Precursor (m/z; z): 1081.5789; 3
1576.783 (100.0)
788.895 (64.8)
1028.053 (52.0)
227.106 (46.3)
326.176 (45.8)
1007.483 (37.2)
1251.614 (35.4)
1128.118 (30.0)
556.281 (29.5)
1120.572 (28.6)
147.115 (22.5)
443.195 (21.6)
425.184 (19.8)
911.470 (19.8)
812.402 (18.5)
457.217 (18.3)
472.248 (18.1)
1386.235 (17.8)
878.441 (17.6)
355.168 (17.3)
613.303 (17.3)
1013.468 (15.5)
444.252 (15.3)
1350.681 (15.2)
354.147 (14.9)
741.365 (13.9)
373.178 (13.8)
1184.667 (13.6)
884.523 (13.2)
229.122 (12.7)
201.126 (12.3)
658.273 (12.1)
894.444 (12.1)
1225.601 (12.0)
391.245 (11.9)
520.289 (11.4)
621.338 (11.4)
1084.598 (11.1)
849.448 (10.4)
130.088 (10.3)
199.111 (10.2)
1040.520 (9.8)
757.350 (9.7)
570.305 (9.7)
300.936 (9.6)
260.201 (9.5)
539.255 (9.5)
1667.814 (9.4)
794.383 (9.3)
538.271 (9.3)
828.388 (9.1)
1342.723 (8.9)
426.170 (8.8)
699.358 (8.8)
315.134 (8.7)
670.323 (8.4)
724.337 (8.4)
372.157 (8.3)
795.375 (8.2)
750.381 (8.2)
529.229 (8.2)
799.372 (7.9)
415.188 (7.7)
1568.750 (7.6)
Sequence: DLSGVSSTQISLPFITAGSNGPMHLEITLTR (confidence 0.90)
Formula: C141H232N38O47S | Calculated monoisotopic mass: 3241.6653 Da | Error: +15.3 ppm | Matched intensity: 21% | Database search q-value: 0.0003 | From protein: Chaperone protein DnaK (dnaK, A0A1D2KP24)
Fragment ions: y16++ at 849.448, y19++ at 1028.053, y20++ at 1084.598, y21++ at 1128.118, y22++ at 1184.667, y25++ at 1342.723, y26++ at 1386.235, b2 at 229.122, b4 at 373.178, b5 at 472.248, b4-H2O at 355.168, a2 at 201.126, a5 at 444.252

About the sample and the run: Conditions of this sample: material: bacterial cells; medium: meat simulation medium; time: exponential growth phase. Cleavage enzyme: trypsin. Instrument used: Q Exactive HF-X. Fragmentation used: HCD.